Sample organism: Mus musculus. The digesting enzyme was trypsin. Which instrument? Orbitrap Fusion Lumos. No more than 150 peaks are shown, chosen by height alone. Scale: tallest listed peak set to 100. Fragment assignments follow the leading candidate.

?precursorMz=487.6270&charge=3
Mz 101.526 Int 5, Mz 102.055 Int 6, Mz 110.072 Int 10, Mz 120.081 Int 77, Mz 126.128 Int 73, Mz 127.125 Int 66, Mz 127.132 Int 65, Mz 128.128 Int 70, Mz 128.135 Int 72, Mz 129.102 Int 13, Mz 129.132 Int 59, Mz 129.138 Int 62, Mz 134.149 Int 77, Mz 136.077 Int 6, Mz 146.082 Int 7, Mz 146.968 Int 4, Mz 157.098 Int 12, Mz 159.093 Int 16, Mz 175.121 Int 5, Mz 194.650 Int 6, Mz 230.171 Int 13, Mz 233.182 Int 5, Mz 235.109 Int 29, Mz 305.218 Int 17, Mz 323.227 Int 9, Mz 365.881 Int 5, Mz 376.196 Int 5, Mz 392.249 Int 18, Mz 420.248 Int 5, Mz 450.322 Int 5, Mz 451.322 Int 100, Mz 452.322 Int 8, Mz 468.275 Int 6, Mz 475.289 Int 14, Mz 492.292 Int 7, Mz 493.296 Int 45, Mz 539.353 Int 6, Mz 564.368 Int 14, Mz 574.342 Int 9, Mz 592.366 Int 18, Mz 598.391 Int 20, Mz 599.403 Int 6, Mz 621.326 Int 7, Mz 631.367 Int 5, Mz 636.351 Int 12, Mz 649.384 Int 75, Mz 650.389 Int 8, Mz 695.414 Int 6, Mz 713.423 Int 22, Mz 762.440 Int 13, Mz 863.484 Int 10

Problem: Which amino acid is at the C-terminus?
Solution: Lysine (K).

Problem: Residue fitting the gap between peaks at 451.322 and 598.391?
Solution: It works out to 147.069, which fits phenylalanine (F) (residue mass 147.068).

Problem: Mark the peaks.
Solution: 120.081 (Imm-F); 126.128 (reporter); 127.125 (reporter); 127.132 (reporter); 128.128 (reporter); 128.135 (reporter); 129.102 (internal-VG-CO); 129.132 (reporter); 129.138 (reporter); 134.149 (reporter); 157.098 (internal-VG); 305.218 (cleaved tag); 392.249 (b1); 451.322 (y1); 452.322 (y1 iso1); 475.289 (b2-H2O); 493.296 (b2); 564.368 (a3); 592.366 (b3); 598.391 (y2); 649.384 (b4); 650.389 (b4 iso1); 695.414 (y3-H2O); 713.423 (y3); 863.484 (b6)

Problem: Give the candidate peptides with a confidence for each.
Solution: [TMTpro]-STVGVDFK[TMTpro] - 99%

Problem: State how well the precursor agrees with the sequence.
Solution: The expected m/z is 487.6250, making the error +4.1 ppm.

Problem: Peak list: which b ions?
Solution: b1, b2, b3, b4 and b6.

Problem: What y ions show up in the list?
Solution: y1, y2 and y3.